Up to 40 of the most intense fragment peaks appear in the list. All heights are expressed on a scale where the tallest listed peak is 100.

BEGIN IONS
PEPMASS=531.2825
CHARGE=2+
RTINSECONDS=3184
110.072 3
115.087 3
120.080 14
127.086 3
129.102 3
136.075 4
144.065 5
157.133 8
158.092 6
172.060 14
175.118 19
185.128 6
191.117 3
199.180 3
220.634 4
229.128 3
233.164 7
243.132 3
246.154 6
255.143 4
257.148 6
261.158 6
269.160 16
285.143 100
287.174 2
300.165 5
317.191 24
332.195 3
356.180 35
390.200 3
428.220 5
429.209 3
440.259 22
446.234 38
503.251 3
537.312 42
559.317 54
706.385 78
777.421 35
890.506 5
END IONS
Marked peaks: {"y1 +R": 175.118, "y2 +A": 246.154, "y3 +A": 317.191, "y4 +E": 446.234, "y5 +L": 559.317, "y6 +F": 706.385, "y7 +A": 777.421, "y8 +L": 890.506, "b1 +[Acetyl]-E": 172.060, "b2 +L": 285.143, "b3 +A": 356.180, "b4 +F": 503.251, "y1-NH3": 158.092, "y2-NH3": 229.128, "y3-NH3": 300.165, "y4-H2O": 428.220, "y4-NH3": 429.209, "a1": 144.065, "a2": 257.148, "internal-LA-CO": 157.133, "internal-LA": 185.128, "internal-FL-CO": 233.164, "internal-LE": 243.132, "internal-FL": 261.158, "internal-LAF": 332.195, "internal-FLE": 390.200, "imm(F)": 120.080}
Proposed peptide: [Acetyl]-ELAFLEAAR
ID confidence: very strong, 99%
Not ruled out: none in contention
Calculated monoisotopic mass: 1060.5553 Da | Error: -4.6 ppm | Matched intensity: 82% | Bonds covered: 8 of 8 | Residues the ladder does not order: none

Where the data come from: The sample derives from Homo sapiens. Protein cleavage by trypsin. Peptides were fragmented with HCD.